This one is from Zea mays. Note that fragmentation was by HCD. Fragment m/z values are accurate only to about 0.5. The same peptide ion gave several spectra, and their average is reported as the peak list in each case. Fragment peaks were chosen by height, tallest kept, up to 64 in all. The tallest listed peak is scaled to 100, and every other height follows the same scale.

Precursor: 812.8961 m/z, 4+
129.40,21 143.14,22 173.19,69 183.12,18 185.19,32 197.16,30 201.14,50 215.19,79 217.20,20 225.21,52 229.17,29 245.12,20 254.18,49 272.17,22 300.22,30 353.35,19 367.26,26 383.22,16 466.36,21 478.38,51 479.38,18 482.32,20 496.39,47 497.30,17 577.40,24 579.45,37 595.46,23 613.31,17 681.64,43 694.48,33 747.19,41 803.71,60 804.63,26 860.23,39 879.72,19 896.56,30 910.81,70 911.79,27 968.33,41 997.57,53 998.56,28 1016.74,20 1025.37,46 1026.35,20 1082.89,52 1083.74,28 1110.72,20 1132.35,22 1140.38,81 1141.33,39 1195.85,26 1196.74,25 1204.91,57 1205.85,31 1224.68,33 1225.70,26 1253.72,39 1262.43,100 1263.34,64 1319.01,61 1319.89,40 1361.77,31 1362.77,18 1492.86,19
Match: ELGLTVLDEDDNDTLLMHNITSDDIYRK
Confidence: 98%
Modified residues: none
Calculated monoisotopic mass: 3247.5555 Da
Bond coverage: 19 of 27
Identified fragments:
y3 +YRK: 466.36
y4 +I: 579.45
y5 +D: 694.48
y7 +SD: 896.56
y8 +T: 997.57
y9 +I: 1110.72
y10 +N: 1224.68
y11 +H: 1361.77
y11++: 681.64
y12 +M: 1492.86
y14++ +LL: 860.23
y15++ +T: 910.81
y16++ +D: 968.33
y17++ +N: 1025.37
y18++ +D: 1082.89
y19++ +D: 1140.38
y20++ +E: 1204.91
y21++ +D: 1262.43
y22++ +L: 1319.01
b3 +ELG: 300.22
b6 +LTV: 613.31
b6-H2O: 595.46
a2: 215.19
a3: 272.17
y20+++ or y13++: 803.71
y8 M+1: 998.56
y10 M+1: 1225.70
y11 M+1: 1362.77